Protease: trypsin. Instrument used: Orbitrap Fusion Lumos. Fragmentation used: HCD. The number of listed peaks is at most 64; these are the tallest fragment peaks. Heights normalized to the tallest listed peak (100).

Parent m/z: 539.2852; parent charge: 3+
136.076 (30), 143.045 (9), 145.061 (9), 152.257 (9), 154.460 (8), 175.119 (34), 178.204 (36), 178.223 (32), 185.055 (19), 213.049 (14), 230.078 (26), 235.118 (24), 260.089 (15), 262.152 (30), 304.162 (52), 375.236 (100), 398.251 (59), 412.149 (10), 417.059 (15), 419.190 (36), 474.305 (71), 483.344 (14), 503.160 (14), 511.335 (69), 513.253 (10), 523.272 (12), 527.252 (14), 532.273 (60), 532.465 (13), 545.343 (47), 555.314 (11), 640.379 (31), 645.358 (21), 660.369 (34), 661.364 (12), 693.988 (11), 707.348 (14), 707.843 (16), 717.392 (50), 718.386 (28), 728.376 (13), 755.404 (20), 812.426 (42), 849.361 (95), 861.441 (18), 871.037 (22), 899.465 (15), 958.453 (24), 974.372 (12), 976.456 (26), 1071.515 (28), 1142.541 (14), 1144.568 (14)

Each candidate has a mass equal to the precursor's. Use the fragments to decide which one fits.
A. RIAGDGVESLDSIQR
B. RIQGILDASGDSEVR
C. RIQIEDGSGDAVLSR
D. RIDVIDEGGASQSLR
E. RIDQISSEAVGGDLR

C fits best.

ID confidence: near certain, 99%
Fragment annotation:
175.12,y1
262.15,y2
375.24,y3
474.31,y4
545.34,y5
660.37,y6
717.39,y7
861.44,y9
976.46,y10
398.25,b3
511.34,b4
640.38,b5
755.40,b6
812.43,b7
899.47,b8
1071.52,b10
1142.54,b11
958.45,y10-H2O
527.25,b10-H2O²⁺
483.34,a4
145.06,int(GS)
260.09,int(DGS)